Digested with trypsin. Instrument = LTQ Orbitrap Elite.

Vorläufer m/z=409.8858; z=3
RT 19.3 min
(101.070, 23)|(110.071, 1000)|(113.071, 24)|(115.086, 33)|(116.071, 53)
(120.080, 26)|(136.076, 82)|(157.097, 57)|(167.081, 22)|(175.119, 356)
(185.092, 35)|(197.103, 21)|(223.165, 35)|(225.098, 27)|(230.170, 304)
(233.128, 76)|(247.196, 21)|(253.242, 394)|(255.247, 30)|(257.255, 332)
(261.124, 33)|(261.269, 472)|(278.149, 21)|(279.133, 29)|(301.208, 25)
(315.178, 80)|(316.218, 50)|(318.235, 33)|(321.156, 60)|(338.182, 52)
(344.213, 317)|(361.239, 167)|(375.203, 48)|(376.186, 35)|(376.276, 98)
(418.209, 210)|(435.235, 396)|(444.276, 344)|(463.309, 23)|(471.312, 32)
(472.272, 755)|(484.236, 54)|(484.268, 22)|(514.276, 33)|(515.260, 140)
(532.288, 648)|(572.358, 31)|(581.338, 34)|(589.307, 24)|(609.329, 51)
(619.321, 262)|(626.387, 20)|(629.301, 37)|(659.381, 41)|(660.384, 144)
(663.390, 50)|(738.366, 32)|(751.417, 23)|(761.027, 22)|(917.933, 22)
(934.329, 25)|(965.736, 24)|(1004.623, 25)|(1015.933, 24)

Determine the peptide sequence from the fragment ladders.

Charge 3+ and m/z 409.8858 put the neutral mass of the precursor at 1226.636 Da.

y-ion series, C-terminus onward, starting at 19.018 (water plus a proton):
y1 175.119: +156.101 = R
y2 338.182: +163.063 = Y
y3 435.235: +97.053 = P
y4 532.288: +97.053 = P
y5 619.321: +87.033 = S
MH+ minus the last y ion: 608.32 = a gap, left open

From the N-terminus, the b series, with one proton (1.007) as its origin:
b1 344.213: +343.206 = N with the terminal +229.16
b2 472.272: +128.059 = Q
b3 609.329: +137.057 = H

Result: (tmt)-NQHSPPYR, 1226.636 Da (calculated).

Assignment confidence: secure, 99%
Labelled peaks: 101.070 = immonium Q; 110.071 = immonium H; 136.076 = immonium Y; 157.097 = int(SP-CO); 167.081 = int(SP-H2O); 175.119 = y1; 185.092 = int(SP); 197.103 = int(HS-CO); 225.098 = int(HS); 230.170 = whole tag; 233.128 = int(PY-CO); 261.124 = int(PY); 316.218 = a1; 321.156 = y2-NH3; 338.182 = y2; 344.213 = b1; 418.209 = y3-NH3; 435.235 = y3; 444.276 = a2; 472.272 = b2; 514.276 = y4-H2O; 515.260 = y4-NH3; 532.288 = y4; 581.338 = a3; 609.329 = b3; 619.321 = y5; 738.366 = y6-H2O